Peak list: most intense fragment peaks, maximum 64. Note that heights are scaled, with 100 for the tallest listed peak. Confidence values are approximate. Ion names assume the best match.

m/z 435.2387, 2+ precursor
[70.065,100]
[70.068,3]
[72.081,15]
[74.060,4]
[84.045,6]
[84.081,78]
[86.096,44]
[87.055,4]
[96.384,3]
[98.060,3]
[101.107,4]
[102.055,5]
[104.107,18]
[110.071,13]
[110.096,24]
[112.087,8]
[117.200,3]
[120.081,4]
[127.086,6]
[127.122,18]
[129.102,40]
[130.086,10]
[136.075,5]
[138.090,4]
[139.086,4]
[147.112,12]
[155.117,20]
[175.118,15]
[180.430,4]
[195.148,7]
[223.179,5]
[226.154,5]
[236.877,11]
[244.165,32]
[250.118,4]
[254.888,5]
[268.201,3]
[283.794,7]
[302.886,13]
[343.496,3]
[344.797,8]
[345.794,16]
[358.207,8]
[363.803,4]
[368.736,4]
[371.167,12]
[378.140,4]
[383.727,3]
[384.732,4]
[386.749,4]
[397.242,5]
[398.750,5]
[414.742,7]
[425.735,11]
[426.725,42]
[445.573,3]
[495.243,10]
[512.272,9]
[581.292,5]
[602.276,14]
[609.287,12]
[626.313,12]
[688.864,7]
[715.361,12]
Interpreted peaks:
immonium P	70.065
immonium E-H2O	84.045
immonium K-NH3	84.081
immonium L/I	86.096
immonium N	87.055
immonium K	101.107
immonium E	102.055
a1	127.122
y1-H2O	129.102
y1-NH3	130.086
y1	147.112
b1	155.117
y2-H2O	226.154
y2	244.165
b2	268.201
y3	358.207
b3	397.242
parent-NH3(2+)	426.725
b4-NH3	495.243
b4	512.272
y5	602.276
b5-NH3	609.287
b5	626.313
y6	715.361
Likeliest peptide: (+26.02)-KLEDNPK
Confidence: 90%
Monoisotopic mass: 868.4654 Da
Error: -3.0 ppm
Bond coverage: 6 of 6
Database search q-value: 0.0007
Taxon: Mus musculus
Order taken from the database: none

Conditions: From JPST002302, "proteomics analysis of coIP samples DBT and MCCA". The sample was taken from Mus musculus. Sample conditions: genotype: wild type; treatment: anti-DBT antibody pull-down. Peptides were produced with trypsin as the protease. Peptides were fragmented with HCD and the spectra were recorded on Q Exactive.